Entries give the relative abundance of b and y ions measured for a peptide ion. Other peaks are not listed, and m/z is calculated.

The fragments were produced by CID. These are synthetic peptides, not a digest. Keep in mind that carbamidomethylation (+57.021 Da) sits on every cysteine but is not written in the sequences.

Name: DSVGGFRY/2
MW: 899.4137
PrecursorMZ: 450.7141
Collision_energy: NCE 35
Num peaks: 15
182.081 8 y1+
203.066 10 b2+
302.135 11 b3+
338.182 4 y2+
349.685 24 y6++
359.156 13 b4+
360.177 5 b7++
393.201 1 y7++
416.178 3 b5+
485.251 8 y3+
542.272 25 y4+
563.246 1 b6+
599.294 100 y5+
698.362 19 y6+
719.347 10 b7+

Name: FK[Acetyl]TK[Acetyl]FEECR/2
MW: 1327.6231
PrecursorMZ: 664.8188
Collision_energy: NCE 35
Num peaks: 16
318.181 32 b2+
335.150 12 y2+
419.229 14 b3+
464.192 16 y3+
497.748 3 b7++
506.232 2 y7++
589.334 8 b4+
591.285 11 y8++
593.235 24 y4+
736.403 7 b5+
740.303 36 y5+
865.445 7 b6+
910.409 26 y6+
994.488 8 b7+
1011.456 100 y7+
1154.519 3 b8+

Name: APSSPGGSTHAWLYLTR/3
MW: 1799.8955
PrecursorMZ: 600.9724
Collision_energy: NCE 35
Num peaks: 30
256.129 1 b3+
276.167 1 y2+
333.203 2 y5++
343.161 5 b4+
389.251 3 y3+
426.242 5 y6++
440.214 8 b5+
475.720 6 b11++
497.235 1 b6+
530.290 3 y8++
552.314 12 y4+
554.257 3 b7+
568.760 6 b12++
580.814 1 y9++
624.330 1 y10++
625.302 4 b13++
652.841 2 y11++
665.398 9 y5+
681.352 9 y12++
706.833 2 b14++
729.878 100 y13++
763.375 2 b15++
773.394 28 y14++
813.899 1 b16++
816.910 95 y15++
851.477 13 y6+
865.436 7 y16++
879.396 2 b10+
922.515 7 y7+
1059.573 1 y8+

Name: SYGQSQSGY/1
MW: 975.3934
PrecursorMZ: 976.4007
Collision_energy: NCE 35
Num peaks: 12
308.124 3 b3+
326.135 9 y3+
436.183 30 b4+
454.193 14 y4+
523.215 29 b5+
541.225 51 y5+
651.273 64 b6+
669.284 12 y6+
726.305 100 y7+
738.305 62 b7+
795.327 45 b8+
889.369 6 y8+

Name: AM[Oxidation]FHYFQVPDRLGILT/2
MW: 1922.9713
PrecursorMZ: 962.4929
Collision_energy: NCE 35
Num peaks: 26
366.148 1 b3+
503.207 7 b4+
556.327 1 y10++
666.270 13 b5+
672.440 23 y6+
704.827 3 b11++
761.369 7 b12++
779.922 6 y13++
787.467 3 y7+
789.880 18 b13++
813.339 11 b6+
846.422 60 b14++
853.457 13 y14++
884.520 100 y8+
902.964 72 b15++
926.974 3 y15++
941.397 20 b7+
983.588 21 y9+
1040.466 45 b8+
1111.647 13 y10+
1252.546 8 b10+
1258.715 39 y11+
1408.647 1 b11+
1421.779 20 y12+
1558.838 3 y13+
1705.906 1 y14+

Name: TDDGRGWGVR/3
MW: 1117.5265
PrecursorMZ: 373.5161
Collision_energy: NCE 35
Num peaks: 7
175.119 2 y1+
217.082 12 b2+
331.209 4 y3+
332.109 3 b3+
394.220 17 y7++
451.733 100 y8++
509.247 34 y9++

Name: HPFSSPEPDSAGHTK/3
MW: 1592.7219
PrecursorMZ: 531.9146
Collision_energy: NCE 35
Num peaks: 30
235.119 11 b2+
248.160 3 y2+
300.659 4 y6++
327.156 4 b6++
385.219 1 y3+
391.677 9 b7++
406.698 100 y8++
440.203 3 b8++
442.241 8 y4+
469.219 3 b4+
497.717 2 b9++
513.278 11 y5+
519.746 37 y10++
541.233 1 b10++
556.251 16 b5+
563.262 2 y11++
576.751 1 b11++
600.310 13 y6+
605.262 3 b12++
606.778 4 y12++
653.304 2 b6+
673.792 5 b13++
680.312 10 y13++
715.337 10 y7+
724.315 3 b14++
728.839 24 y14++
782.347 40 b7+
812.390 45 y8+
941.432 1 y9+
1038.485 1 y10+